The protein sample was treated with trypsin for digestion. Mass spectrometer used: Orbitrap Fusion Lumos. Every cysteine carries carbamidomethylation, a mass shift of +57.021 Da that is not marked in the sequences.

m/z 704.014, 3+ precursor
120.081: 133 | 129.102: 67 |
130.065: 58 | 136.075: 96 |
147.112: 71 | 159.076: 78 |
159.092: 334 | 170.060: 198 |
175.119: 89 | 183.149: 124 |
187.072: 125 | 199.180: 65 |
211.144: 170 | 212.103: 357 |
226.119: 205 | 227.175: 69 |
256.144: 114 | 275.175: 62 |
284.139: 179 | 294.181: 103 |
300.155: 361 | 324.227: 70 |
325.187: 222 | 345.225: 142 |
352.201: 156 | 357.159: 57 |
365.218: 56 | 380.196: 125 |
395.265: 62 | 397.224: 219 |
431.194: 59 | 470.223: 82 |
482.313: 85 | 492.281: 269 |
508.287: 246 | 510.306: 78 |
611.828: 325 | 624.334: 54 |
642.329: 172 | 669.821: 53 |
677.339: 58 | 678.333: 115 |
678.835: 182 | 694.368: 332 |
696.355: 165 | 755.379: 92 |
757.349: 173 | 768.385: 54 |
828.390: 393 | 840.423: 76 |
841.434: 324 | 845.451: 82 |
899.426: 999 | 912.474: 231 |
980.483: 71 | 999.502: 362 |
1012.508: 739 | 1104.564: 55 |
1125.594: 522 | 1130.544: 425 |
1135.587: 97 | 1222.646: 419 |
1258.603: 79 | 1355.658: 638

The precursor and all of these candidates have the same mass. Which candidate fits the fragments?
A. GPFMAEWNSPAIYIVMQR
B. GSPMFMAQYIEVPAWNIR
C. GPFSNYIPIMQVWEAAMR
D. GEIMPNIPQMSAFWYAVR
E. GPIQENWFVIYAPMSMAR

GEIMPNIPQMSAFWYAVR, candidate D. The number of matched b and y ions is 1 for A, 1 for B, 1 for C, 17 for D and 1 for E.

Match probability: 0.99
Peak annotations: 175.119 y1, 345.225 y3, 508.287 y4, 694.368 y5, 841.434 y6, 912.474 y7, 999.502 y8, 1130.544 y9, 1258.603 y10, 1355.658 y11, 678.333 y11^2, 840.423 y14^2, 187.072 b2, 300.155 b3, 431.194 b4, 755.379 b7, 980.483 b9, 677.339 y5-NH3, 669.821 y11-NH3^2, 159.076 a2, 325.187 int. PNI, 357.159 int. PQM, 120.081 imm(F), 136.075 imm(Y), 159.092 imm(W), 678.835 y11^2 isotope